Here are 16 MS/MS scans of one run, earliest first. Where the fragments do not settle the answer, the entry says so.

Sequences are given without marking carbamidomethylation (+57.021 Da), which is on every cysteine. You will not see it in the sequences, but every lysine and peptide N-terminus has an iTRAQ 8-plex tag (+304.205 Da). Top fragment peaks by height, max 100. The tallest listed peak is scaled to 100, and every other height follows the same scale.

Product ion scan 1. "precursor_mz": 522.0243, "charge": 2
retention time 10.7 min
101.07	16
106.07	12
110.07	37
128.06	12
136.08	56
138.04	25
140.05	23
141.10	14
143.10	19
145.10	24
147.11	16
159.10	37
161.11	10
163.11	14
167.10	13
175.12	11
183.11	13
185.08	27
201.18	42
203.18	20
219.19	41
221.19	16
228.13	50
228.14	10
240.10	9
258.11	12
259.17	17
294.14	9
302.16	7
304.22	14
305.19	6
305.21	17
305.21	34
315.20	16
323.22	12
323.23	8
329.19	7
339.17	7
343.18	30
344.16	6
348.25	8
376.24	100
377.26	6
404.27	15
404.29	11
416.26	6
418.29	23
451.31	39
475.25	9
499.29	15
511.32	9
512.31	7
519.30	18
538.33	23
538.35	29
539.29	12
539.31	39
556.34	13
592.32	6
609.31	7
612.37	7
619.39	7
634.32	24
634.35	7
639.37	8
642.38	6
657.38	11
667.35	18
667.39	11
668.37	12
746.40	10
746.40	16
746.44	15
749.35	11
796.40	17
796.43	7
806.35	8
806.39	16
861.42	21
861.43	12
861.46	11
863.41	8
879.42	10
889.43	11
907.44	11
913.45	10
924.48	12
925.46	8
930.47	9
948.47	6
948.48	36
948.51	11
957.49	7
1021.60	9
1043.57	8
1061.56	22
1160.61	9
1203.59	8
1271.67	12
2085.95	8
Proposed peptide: no confident match

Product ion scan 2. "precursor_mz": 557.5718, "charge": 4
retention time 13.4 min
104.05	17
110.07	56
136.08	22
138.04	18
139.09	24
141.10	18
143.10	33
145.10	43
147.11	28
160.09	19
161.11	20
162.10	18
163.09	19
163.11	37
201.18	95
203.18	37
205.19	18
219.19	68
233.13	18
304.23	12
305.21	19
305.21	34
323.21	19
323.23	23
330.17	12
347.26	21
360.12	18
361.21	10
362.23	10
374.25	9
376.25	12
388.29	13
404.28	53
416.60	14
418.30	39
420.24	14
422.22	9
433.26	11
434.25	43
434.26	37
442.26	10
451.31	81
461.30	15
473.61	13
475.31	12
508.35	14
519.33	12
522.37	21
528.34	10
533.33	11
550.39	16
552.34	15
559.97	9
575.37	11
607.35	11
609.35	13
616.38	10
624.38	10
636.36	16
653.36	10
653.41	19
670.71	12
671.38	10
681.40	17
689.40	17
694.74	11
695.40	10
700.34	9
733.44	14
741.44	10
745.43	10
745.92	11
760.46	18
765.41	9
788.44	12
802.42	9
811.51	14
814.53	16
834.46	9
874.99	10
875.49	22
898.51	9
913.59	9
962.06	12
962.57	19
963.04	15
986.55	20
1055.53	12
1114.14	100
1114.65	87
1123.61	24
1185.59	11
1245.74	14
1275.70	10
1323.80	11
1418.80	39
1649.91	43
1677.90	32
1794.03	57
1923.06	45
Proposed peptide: unassigned

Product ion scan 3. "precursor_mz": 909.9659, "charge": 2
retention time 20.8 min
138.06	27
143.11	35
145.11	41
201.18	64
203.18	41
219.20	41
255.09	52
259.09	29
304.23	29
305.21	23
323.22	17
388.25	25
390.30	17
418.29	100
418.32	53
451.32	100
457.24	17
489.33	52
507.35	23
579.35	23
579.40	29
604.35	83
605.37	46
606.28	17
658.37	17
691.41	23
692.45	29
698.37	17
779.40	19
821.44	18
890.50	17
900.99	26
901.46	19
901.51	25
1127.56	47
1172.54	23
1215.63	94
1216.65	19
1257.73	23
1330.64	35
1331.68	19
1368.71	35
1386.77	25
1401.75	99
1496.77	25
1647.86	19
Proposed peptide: no confident match

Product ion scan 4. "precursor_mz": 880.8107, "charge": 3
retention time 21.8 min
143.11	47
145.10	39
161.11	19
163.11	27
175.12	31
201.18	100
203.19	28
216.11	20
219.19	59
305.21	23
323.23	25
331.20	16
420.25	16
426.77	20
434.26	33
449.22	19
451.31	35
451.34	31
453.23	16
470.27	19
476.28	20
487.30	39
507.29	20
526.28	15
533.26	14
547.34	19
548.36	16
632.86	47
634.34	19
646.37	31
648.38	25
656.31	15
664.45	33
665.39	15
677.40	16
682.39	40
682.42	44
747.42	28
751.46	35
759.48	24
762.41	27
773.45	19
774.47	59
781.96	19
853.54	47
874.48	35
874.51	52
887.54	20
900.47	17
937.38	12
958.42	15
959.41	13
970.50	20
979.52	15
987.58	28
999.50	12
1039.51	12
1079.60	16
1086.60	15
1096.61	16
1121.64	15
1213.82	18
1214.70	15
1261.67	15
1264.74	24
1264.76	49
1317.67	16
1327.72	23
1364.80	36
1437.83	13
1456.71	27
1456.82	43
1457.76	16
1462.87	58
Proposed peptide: no peptide assigned

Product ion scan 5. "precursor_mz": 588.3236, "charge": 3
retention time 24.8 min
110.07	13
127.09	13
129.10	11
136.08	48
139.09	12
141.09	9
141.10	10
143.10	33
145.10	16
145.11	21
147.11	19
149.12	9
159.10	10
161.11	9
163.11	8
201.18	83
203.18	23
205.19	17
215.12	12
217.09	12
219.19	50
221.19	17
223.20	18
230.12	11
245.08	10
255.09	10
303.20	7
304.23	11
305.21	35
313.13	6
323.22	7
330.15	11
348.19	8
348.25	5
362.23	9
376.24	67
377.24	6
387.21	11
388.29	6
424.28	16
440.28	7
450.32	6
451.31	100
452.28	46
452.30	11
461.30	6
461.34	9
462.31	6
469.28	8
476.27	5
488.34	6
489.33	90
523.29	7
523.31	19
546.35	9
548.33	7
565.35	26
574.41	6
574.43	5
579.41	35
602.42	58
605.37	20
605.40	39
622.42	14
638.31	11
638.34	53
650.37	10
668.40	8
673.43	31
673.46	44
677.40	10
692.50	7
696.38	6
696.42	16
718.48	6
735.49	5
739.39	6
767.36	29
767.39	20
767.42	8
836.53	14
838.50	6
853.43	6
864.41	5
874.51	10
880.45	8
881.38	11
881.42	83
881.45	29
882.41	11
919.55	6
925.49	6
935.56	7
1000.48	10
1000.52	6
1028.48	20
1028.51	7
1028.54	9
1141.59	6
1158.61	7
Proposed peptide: no reliable match

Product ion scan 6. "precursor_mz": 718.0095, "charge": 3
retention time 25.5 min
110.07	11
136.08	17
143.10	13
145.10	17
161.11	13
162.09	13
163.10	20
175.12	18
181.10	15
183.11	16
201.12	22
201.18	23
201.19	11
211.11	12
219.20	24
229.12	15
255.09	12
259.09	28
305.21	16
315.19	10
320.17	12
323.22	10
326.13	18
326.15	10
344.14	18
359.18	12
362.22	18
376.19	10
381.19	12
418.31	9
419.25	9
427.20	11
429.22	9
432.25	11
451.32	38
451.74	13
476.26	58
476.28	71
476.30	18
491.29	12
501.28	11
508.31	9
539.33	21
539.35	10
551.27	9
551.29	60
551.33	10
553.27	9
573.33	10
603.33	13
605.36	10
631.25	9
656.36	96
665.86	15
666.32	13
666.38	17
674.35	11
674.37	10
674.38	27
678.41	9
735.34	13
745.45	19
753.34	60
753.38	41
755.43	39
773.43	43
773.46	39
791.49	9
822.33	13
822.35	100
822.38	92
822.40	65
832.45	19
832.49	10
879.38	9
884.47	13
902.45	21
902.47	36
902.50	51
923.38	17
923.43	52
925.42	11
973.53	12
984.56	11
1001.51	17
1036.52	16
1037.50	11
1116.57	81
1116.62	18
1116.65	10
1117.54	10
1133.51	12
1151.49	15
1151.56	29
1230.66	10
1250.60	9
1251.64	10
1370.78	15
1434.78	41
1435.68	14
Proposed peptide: GGVSCHVVGSHGSSSFMR 45%
Fragment assignments: [(753.34, "y7-H2O"), (1151.56, "y11"), (902.45, "b6"), (362.22, "b1"), (175.12, "y1"), (1001.51, "b7"), (305.21, "tag ion"), (884.47, "b6-H2O"), (451.74, "b6^2+"), (973.53, "a7"), (1133.51, "y11-H2O"), (501.28, "b7^2+"), (110.07, "Imm-H"), (605.36, "b4"), (1250.60, "y12"), (419.25, "b2")]

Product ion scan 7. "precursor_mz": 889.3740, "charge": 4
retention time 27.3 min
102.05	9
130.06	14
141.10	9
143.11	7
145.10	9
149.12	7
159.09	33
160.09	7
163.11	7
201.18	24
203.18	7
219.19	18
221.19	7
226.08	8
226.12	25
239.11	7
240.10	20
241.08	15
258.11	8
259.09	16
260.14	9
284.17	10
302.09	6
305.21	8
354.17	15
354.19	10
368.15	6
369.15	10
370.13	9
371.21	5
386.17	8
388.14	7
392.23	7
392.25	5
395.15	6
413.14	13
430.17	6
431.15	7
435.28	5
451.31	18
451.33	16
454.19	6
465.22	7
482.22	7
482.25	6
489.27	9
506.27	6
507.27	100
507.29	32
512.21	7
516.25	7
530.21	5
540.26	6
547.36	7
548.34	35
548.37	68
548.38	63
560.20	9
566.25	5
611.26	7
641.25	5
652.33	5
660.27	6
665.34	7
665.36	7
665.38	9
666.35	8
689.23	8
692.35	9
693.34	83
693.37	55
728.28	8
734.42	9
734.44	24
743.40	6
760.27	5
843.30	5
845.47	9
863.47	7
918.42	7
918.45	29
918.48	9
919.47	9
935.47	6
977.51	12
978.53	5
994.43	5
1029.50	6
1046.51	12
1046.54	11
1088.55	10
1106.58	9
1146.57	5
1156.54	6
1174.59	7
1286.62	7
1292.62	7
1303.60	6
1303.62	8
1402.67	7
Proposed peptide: none found

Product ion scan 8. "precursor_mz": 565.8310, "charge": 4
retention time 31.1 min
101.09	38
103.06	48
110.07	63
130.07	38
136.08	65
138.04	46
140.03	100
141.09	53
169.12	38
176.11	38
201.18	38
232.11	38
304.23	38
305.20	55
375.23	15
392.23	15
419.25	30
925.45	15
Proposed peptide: unassigned

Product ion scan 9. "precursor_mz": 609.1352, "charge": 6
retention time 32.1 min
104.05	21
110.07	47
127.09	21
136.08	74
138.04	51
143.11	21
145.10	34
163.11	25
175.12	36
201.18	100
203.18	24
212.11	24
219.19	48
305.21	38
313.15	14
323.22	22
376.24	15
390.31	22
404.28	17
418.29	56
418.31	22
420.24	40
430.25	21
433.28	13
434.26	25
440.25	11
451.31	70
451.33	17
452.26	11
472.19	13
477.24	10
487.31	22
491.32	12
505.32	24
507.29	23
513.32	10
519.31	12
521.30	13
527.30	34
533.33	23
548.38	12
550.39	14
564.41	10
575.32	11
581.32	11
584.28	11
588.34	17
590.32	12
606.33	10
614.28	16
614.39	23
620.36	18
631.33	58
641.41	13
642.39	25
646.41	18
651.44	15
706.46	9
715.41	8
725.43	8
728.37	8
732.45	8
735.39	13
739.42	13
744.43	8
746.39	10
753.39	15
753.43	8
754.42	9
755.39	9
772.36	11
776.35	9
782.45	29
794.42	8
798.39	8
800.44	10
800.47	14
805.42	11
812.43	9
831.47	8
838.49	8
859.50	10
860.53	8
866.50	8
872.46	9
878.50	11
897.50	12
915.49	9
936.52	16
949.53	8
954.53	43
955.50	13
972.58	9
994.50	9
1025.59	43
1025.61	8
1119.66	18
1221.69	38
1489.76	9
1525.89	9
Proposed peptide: not identified

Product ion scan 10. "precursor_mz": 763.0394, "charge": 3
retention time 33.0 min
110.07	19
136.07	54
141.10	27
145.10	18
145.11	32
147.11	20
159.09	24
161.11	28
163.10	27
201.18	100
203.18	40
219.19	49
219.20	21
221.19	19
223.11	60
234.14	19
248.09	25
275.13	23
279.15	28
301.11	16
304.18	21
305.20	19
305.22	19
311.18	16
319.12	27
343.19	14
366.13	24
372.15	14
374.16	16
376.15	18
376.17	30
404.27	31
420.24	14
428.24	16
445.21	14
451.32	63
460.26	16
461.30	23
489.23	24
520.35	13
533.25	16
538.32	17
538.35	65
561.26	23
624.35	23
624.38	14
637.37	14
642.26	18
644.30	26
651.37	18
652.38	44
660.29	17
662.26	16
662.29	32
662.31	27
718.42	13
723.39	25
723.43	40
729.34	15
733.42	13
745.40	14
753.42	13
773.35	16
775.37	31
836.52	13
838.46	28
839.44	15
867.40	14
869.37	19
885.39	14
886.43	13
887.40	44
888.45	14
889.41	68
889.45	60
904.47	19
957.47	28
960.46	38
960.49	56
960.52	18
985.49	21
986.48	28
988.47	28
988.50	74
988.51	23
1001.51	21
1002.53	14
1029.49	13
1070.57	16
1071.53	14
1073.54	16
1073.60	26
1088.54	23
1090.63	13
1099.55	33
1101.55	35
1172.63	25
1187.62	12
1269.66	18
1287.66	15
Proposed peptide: VNSSFSFNFNEGDSK 80%; else VSDADSNSNANANANSK 10%
Another sequence also explains some of the peaks.
Fragment assignments, taking the likeliest candidate: [(538.35, "y2"), (451.32, "y1"), (404.27, "b1"), (305.22, "tag ion"), (1073.54, "b7"), (839.44, "b5"), (885.39, "y13^2+"), (420.24, "y5^2+"), (520.35, "y2-H2O"), (1187.62, "b8")]

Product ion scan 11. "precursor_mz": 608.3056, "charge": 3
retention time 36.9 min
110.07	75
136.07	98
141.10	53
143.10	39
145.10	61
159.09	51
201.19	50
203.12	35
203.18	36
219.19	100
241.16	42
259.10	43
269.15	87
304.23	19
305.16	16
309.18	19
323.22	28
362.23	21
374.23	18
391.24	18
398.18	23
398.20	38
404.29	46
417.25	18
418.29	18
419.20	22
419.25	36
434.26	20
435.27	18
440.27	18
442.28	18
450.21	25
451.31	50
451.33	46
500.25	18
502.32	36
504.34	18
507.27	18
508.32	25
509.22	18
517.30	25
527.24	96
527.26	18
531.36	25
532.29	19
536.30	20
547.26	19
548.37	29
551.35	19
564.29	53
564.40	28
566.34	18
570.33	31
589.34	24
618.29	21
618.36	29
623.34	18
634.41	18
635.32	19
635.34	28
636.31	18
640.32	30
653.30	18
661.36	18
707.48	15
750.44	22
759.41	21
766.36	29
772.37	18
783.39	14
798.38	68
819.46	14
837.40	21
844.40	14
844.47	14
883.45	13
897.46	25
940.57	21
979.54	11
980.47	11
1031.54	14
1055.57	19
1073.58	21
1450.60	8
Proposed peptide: unknown

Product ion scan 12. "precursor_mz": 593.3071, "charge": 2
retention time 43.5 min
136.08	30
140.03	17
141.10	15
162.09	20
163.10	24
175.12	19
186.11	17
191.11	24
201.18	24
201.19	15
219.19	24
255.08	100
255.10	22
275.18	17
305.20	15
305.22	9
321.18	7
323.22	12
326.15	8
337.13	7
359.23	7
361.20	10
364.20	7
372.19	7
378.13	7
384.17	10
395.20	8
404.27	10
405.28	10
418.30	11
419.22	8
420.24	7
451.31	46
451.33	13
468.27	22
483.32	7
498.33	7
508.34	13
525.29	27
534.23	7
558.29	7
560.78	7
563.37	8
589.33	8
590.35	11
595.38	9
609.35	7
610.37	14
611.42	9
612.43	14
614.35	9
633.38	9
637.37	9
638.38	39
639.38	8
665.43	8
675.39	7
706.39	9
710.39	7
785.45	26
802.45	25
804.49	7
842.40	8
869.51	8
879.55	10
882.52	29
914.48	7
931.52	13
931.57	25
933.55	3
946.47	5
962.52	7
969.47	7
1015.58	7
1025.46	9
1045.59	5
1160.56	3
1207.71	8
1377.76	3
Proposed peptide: unknown

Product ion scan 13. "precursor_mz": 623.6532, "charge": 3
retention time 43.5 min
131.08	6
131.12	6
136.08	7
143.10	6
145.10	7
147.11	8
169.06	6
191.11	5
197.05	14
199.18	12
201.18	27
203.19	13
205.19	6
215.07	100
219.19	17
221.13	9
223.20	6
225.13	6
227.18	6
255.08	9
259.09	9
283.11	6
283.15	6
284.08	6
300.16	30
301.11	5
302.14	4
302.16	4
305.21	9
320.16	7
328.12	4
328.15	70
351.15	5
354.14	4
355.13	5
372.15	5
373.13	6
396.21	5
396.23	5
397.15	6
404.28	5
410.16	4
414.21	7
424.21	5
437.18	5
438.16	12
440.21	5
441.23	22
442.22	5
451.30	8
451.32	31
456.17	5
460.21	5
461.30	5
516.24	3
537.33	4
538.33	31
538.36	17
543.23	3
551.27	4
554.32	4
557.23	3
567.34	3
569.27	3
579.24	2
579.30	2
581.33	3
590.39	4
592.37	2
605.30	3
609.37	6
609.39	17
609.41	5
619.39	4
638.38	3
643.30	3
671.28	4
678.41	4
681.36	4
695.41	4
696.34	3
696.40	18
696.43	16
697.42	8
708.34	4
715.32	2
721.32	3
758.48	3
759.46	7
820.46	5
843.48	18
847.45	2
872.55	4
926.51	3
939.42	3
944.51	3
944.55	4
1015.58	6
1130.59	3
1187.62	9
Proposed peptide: no reliable match

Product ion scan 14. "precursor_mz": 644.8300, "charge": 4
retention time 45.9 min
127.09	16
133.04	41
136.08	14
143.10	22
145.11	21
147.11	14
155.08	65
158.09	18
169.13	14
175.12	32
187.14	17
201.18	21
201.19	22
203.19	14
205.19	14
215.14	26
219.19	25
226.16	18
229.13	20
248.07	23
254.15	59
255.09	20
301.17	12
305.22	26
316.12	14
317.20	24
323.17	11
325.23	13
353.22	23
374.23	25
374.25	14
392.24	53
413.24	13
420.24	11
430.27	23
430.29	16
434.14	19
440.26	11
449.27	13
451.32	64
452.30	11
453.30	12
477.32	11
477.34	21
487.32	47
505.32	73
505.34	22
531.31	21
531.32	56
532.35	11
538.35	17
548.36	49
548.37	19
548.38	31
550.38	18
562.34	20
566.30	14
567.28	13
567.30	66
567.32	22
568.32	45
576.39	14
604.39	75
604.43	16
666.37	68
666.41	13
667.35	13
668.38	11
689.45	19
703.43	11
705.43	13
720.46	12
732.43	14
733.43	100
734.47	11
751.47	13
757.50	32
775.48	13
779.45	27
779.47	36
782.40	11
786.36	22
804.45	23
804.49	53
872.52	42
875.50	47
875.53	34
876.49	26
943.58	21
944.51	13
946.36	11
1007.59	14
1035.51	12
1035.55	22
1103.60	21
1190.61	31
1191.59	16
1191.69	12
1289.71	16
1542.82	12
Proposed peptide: no peptide assigned
Seems to contain ions of: SLVEAACPGVVSCADILTLAAR, charge 4, m/z 645.08; its peaks: y1 175.12, y3 317.20, b2 505.32, y5 531.32, b3 604.39, b4 733.43, y7 757.50, b5 804.49, y8 872.52, b7 1035.55, y10 1103.60, y11 1190.61, y15 1542.82

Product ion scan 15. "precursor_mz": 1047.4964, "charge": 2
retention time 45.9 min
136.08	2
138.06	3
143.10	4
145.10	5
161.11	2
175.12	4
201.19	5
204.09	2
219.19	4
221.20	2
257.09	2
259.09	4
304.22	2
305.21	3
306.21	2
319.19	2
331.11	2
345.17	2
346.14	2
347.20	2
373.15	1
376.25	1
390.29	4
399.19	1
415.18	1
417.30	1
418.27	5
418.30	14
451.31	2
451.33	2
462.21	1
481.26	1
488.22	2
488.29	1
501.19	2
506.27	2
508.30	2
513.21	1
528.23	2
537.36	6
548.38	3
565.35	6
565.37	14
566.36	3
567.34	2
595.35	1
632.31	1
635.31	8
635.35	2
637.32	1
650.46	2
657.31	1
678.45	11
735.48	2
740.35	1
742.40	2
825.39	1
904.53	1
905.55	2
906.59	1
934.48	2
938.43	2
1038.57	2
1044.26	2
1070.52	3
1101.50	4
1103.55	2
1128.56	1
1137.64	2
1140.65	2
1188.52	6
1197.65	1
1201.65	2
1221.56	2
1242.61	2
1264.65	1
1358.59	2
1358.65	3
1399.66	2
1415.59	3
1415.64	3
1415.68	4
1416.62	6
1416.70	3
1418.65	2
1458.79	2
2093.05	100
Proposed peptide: unassigned

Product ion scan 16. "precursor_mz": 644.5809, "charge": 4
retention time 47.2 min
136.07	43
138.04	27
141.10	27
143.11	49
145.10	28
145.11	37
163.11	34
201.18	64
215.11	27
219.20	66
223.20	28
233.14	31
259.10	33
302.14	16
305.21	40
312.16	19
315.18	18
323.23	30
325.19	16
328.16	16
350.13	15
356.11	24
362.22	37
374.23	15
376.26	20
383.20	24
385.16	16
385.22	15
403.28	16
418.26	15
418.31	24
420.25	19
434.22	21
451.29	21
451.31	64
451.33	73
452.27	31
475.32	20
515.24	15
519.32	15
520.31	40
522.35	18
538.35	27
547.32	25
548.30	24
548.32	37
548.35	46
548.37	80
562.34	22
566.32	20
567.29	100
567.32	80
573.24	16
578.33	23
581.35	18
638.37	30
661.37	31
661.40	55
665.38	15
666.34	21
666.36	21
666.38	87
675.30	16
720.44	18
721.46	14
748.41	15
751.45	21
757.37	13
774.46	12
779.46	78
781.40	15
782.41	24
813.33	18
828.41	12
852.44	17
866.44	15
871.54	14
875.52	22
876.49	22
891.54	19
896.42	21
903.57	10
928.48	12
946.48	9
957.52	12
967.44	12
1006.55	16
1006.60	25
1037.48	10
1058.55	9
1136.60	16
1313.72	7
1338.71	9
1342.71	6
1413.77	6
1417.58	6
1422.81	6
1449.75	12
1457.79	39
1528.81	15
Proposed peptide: unidentified

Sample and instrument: This one is from Arachis hypogaea. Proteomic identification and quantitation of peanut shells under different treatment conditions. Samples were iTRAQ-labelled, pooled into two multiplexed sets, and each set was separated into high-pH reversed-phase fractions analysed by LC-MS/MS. The protease used was trypsin. Note that the instrument was TripleTOF 5600.